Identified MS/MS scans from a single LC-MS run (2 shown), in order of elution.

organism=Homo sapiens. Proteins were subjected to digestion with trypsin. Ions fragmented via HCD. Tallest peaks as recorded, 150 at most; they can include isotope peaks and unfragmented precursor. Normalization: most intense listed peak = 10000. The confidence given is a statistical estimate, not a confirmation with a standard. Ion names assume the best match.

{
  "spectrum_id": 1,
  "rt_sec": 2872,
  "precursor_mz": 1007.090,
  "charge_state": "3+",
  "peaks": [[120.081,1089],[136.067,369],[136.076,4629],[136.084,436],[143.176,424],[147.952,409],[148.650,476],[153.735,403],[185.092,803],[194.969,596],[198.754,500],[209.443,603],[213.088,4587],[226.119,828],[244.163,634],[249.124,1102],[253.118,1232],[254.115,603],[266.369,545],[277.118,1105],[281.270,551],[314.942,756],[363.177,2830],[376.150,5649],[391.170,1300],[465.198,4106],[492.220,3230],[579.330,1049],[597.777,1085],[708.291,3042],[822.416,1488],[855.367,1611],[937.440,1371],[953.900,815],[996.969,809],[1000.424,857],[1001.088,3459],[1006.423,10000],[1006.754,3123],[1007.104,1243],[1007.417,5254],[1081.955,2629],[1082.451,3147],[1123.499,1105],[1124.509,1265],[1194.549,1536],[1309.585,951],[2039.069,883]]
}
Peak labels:
mz,ion
579.330,y(4)
822.416,y(6)
937.440,y(7)
1123.499,y(8)
1194.549,y(9)
597.777,y(9)^2+
1309.585,y(10)
1081.955,y(18)^2+
708.291,b(13)-NH3^2+
1001.088,precursor-H2O^3+
1007.104,precursor^3+
465.198,TTDF internal
120.081,imm F
136.076,imm Y
1082.451,y(18)^2+ isotope
1124.509,y(8) isotope
Best match: [+42.0106]-NVHTTDFPGNYSGYDDAWDQDRFEK (confidence 90%)

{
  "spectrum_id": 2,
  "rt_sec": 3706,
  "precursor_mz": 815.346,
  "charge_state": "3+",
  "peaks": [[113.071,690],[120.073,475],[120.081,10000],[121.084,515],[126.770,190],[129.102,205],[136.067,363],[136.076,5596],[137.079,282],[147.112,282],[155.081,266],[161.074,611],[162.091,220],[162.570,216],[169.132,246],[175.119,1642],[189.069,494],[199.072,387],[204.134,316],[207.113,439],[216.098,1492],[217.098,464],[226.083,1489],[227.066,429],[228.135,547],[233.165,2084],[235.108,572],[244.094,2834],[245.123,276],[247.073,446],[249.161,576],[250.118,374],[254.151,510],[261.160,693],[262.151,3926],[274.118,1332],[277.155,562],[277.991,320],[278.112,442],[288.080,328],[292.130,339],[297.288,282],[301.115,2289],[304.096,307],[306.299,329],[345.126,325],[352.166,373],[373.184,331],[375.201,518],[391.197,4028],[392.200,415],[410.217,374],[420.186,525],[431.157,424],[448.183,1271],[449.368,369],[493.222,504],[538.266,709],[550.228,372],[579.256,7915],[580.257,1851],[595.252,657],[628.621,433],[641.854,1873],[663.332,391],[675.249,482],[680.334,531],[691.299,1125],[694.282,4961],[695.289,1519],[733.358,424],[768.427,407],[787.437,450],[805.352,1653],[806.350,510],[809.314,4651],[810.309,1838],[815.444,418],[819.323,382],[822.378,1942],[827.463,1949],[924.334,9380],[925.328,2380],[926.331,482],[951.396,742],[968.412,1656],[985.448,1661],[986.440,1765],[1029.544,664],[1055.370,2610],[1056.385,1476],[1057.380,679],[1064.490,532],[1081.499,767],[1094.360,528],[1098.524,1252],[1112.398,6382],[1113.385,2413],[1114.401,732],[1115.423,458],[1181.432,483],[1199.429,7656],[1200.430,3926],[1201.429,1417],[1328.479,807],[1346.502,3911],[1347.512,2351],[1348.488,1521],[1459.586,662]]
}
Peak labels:
mz,ion
175.119,y(1)
262.151,y(2)
391.197,y(3)
579.256,y(5)
694.282,y(6)
809.314,y(7)
924.334,y(8)
1055.370,y(9)
1112.398,y(10)
1199.429,y(11)
1346.502,y(12)
1459.586,y(13)
244.094,b(2)
301.115,b(3)
448.183,b(4)
595.252,b(5)
822.378,b(7)
985.448,b(8)
1098.524,b(9)
245.123,y(2)-NH3
373.184,y(3)-H2O
1181.432,y(11)-H2O
1328.479,y(12)-H2O
226.083,b(2)-H2O
227.066,b(2)-NH3
431.157,b(4)-NH3
805.352,b(7)-NH3
968.412,b(8)-NH3
1081.499,b(9)-NH3
216.098,a(2)
420.186,a(4)
161.074,GM-CO internal
189.069,GM internal
207.113,FS-CO internal
217.098,FS-H2O internal
228.135,LN internal
233.165,FL-CO internal
235.108,FS internal
247.073,MD internal
249.161,YL-CO internal
250.118,NY-CO internal
261.160,FL internal
274.118,FSG-H2O internal
277.155,YL internal
278.112,NY internal
292.130,FSG internal
304.096,GMD internal
352.166,GFF internal
375.201,FLN internal
538.266,FLNY internal
120.081,imm F
136.076,imm Y
121.084,imm F isotope
137.079,imm Y isotope
392.200,y(3) isotope
580.257,y(5) isotope
695.289,y(6) isotope
806.350,b(7)-NH3 isotope
1200.430,y(11) isotope
1201.429,y(11) 2nd isotope
1347.512,y(12) isotope
Best match: NEGFFLNYLFSGMDDDGMESR (confidence 99%)